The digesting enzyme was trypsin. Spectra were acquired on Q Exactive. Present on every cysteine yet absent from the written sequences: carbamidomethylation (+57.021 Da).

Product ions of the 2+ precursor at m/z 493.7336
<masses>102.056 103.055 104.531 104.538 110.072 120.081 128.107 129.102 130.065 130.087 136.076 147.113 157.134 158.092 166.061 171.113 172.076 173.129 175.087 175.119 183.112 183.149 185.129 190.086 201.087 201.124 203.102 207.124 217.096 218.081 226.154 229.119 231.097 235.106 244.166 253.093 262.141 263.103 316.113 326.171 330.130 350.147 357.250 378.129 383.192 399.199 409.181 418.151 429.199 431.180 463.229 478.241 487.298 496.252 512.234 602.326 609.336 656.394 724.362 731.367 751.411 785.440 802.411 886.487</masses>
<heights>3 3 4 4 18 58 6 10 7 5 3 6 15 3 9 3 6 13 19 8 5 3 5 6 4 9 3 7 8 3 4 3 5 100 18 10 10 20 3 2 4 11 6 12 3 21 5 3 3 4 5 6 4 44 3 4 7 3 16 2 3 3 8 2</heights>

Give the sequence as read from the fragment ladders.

The precursor ion at m/z 493.7336 carries charge 2+, so its neutral mass is 985.453 Da.

Beginning at water plus a proton (19.018), read the y ions from the C-terminus:
y1 147.113: +128.095 = K
y2 262.141: +115.028 = D
y3 399.199: +137.058 = H
y4 496.252: +97.053 = P
y5 609.336: +113.084 = L/I
y6 724.362: +115.026 = D
Between the last y ion and the whole peptide (MH+): 262.10 = a mass that would fit D + F, or M + M

The b series goes from the N-terminus, and its starting value is a proton (1.007):
b2 263.103: +262.096 = a mass that would fit D + F, or M + M
b3 378.129: +115.026 = D

Partial sequence: [gap 262.096]DLPHDK. Leu and Ile weigh the same, so both are written L.

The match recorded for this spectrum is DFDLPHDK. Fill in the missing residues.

Gap 262.096 -> DF (262.095)
The peptide's calculated mass is 985.451 Da.

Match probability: 0.99
Peak identities:
mz,ion
147.113,y1
262.141,y2
399.199,y3
496.252,y4
609.336,y5
724.362,y6
263.103,b2
378.129,b3
129.102,y1-H2O
130.087,y1-NH3
478.241,y4-H2O
235.106,a2
229.119,int(DL)
253.093,int(HD)
326.171,int(DLP)
350.147,int(PHD)
463.229,int(DLPH)
110.072,Imm-H
120.081,Imm-F
Probable co-eluting peptide: VTEEAVLPK [z=2] - b2 201.124, y2 244.166, y3 357.250, y6 656.394, y7 785.440, y8 886.487